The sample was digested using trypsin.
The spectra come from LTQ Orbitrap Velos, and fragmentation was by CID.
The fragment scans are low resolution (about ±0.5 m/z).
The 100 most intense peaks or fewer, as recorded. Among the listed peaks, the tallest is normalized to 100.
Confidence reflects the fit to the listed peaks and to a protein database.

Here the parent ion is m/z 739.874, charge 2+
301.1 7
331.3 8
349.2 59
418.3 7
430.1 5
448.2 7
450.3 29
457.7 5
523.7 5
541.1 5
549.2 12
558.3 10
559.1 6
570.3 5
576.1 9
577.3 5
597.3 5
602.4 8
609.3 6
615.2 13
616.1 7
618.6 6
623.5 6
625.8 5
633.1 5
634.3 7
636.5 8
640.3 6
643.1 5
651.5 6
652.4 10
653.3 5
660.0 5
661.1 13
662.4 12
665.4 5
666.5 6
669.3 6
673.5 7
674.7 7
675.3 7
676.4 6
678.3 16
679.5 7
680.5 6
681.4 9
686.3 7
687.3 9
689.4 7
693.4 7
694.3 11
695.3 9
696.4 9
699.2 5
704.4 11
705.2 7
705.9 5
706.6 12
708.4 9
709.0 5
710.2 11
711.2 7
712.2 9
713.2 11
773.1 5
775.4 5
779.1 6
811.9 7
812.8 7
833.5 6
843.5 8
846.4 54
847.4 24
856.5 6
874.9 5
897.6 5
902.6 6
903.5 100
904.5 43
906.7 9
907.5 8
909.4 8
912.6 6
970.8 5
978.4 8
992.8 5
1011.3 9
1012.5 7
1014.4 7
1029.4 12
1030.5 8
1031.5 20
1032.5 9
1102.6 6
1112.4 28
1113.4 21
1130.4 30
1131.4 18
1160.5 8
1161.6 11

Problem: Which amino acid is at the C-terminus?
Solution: K (lysine).

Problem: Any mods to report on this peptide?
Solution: Yes, it has carbamidomethylation on C3 and a heavy SILAC label on K14.

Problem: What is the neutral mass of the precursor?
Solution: 1477.733 Da, found by subtracting 1.00728 from the m/z and multiplying the difference by 2.

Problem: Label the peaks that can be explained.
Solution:
349.2  y3
450.3  y4
549.2  y5
662.4  y6
846.4  y8
903.5  y9
1031.5  y10
1160.5  y11
576.1  b5
633.1  b6
1029.4  b10
1130.4  b11
301.1  b3-H2O
430.1  b4-H2O
615.2  b6-H2O
712.2  b7-H2O
713.2  b7-NH3
1011.3  b10-H2O
1112.4  b11-H2O
847.4  y8 isotope
904.5  y9 isotope
1012.5  b10-H2O isotope
1030.5  b10 isotope
1032.5  y10 isotope
1131.4  b11 isotope

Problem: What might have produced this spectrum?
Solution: GTC[Carbamidomethyl]EQGPSIVTPPK[Label:13C(6)15N(2)]
Estimated confidence: 99%
Lower-ranked matches: none